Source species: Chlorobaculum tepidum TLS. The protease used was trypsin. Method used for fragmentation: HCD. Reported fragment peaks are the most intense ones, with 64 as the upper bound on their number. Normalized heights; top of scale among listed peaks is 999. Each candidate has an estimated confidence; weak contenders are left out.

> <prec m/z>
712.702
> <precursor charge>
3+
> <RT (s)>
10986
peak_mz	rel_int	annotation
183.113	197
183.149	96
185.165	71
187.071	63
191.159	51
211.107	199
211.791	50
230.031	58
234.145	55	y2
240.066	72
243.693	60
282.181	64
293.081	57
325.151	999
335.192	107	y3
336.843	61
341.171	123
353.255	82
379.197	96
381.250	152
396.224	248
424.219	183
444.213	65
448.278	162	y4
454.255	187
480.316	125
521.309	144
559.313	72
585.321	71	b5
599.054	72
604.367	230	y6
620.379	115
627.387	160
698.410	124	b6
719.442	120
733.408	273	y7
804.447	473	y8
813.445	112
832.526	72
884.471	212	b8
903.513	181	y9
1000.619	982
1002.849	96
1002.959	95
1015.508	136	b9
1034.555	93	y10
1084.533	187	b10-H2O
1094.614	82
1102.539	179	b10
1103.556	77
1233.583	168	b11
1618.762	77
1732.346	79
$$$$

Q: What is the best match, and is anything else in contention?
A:
  KLDEVIGEMSMVAEGVLTSK (0.99)

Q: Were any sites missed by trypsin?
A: No cut occurred after K1, so the count is 1.

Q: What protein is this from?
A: Glycerol-3-phosphate dehydrogenase [NAD(P)+] (gpsA, Q8KG76), residues 268 to 287.

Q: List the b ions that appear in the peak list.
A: b5, b6, b8, b9, b10 and b11.